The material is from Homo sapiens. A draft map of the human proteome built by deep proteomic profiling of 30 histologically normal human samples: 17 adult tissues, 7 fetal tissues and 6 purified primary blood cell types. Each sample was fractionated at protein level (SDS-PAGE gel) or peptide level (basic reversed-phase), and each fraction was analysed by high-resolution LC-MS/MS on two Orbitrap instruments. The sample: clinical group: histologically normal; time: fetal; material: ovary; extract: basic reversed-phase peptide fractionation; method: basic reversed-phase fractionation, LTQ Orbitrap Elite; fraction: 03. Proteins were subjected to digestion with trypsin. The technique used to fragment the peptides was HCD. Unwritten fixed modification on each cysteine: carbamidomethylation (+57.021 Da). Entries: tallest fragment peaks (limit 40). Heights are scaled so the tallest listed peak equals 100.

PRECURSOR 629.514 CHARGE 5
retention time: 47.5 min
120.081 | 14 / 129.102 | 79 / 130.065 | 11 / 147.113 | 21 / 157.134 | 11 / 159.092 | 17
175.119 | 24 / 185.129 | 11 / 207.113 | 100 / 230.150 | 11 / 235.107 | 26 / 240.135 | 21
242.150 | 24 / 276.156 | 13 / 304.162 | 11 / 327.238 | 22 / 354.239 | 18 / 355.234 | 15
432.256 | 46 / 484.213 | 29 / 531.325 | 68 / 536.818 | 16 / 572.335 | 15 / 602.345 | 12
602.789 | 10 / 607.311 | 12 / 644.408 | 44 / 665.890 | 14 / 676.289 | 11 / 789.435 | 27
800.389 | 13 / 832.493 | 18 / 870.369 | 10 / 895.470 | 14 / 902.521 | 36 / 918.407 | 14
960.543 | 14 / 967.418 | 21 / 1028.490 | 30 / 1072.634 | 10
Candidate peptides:
1. SFEKAKESWEMNSEEKLEQSTIVKER picked at isotope +1 (very likely, 90%)
Molecular formula: C135H216N36O48S
Calculated mass: 3141.5288 Da
Protein match: Peptidyl-prolyl cis-trans isomerase FKBP4 (FKBP4, Q02790)
Precursor neutral mass: 3142.534 Da (M+1 peak)
What each peak is: a(2) 207.113, y(4) 531.325, y(3) 432.256, y(5) 644.408, b(2) 235.107, y(1) 175.119, y(7) 832.493, imm W 159.092, y(8) 960.543, y(11)++ 665.890, y(15)++ 895.470, imm F 120.081, y(2) 304.162, b(10)-H2O++ 602.789